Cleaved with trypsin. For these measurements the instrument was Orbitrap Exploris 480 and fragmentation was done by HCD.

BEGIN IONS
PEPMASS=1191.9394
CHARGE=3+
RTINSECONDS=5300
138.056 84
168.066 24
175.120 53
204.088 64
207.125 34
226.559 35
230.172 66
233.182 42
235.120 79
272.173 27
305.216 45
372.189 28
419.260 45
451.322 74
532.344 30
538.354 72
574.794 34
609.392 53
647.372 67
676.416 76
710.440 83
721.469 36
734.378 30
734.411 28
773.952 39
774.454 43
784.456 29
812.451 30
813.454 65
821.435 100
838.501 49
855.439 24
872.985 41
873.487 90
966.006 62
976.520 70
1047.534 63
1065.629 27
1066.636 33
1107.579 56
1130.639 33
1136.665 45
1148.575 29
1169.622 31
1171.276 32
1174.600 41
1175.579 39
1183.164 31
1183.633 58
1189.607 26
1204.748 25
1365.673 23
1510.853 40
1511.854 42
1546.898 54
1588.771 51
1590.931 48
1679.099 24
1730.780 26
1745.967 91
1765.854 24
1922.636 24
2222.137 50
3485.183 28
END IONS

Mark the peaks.
y1: 451.322
y2: 538.354
y3: 609.392
y4: 710.440
y5: 838.501
y7: 1065.629
y8: 1136.665
y12: 1510.853
y14²⁺: 872.985
b1: 419.260
b2: 532.344
b3: 647.372
b4: 734.411
b5: 821.435
b7: 1047.534
b8: 1148.575
b14: 1730.780
b15-CH4SO: 1765.854
intact tag: 305.216
y7 13C: 1066.636
y12 13C: 1511.854

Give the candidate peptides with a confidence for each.
1. [+304.2071]-NLDSSPETSSSM[+15.9949]SSVPHSSSIANLQTASK[+304.2071] [0.99]

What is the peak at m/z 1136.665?
m/z 1136.665 is labelled y8, which refers to the last 8 residues (ANLQTASK), charge 1+.

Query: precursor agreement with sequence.
theoretical_mz=1191.9327; error=+5.7 ppm.